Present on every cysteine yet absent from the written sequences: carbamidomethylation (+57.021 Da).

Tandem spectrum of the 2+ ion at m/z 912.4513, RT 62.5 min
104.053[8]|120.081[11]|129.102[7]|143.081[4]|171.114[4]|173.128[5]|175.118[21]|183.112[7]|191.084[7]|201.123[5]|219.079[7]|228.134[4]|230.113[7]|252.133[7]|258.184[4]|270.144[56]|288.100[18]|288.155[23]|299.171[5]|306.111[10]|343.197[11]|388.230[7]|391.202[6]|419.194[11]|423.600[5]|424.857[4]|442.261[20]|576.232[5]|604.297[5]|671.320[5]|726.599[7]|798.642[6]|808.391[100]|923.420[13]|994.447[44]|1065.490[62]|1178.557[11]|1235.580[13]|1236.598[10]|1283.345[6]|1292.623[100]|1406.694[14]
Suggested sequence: ISSMIGGLAADGFSENVR (0.99)
Formula: C77H126N22O27S | Mass error: -0.2 ppm | Share of listed intensity explained: 83% | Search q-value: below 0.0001 | Order not fixed by the main ion series: I1-S2, G12-F13, S14-E15, N16-V17
Marked peaks: 175.12 (y1), 388.23 (y3), 604.30 (y5), 808.39 (y7), 923.42 (y8), 994.45 (y9), 1065.49 (y10), 1178.56 (y11), 1235.58 (y12), 1292.62 (y13), 201.12 (b2), 288.16 (b3), 419.19 (b4), 183.11 (b2-H2O), 270.14 (b3-H2O), 173.13 (a2), 391.20 (a4), 143.08 (int(AA)), 171.11 (int(IG)), 191.08 (int(SM-CO)), 219.08 (int(SM)), 228.13 (int(IGG)), 288.10 (int(SSM-H2O)), 299.17 (int(GGLA)), 306.11 (int(SSM)), 104.05 (imm. M), 120.08 (imm. F)

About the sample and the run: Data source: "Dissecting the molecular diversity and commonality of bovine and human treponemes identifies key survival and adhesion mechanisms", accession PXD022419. Recorded for this sample: material: cell pellet. The digesting enzyme was trypsin. The experiment used Q Exactive as its mass spectrometer.